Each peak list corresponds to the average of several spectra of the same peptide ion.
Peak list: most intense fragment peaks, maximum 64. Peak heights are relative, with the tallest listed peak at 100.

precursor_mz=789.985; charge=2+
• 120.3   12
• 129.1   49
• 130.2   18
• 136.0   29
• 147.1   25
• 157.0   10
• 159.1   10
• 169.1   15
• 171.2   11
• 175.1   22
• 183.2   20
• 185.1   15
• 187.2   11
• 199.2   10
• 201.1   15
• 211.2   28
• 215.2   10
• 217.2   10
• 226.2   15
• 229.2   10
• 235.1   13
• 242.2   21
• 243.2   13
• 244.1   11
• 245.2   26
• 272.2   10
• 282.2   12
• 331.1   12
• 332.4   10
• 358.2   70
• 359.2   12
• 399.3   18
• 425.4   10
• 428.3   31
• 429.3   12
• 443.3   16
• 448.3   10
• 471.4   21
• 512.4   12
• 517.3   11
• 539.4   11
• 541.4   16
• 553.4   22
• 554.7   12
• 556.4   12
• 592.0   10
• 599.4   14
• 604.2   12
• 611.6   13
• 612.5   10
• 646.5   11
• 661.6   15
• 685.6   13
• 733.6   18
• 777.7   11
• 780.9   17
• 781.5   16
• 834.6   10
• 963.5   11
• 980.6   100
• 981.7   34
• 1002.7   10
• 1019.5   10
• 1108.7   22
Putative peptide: LPFLKPVVEQPAIK
ID confidence: high
Modified residues: none | Molecular formula: C77H127N17O18 | Calculated mass: 1577.9545 Da | Explained intensity: 49% | Bond coverage: 9 of 13 | Order not fixed by the main ion series: P6-E9, A12-I13
Peak assignments: y1 = 147.1; y3 = 331.1; y4 = 428.3; y5 = 556.4; y9 = 980.6; y10 = 1108.7; y11^2 = 611.6; y13^2 = 733.6; b2 = 211.2; b3 = 358.2; b4 = 471.4; b5 = 599.4; y1-H2O = 129.1; y2-H2O = 242.2; y9-NH3 = 963.5; a2 = 183.2; a4 = 443.3; parent-H2O^2 = 780.9; b3+i = 359.2; y4+i = 429.3; y9+i = 981.7

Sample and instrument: Species: Zea mays. MS2 fragmentation method: HCD. Expect fragment mass errors of up to 0.5 m/z.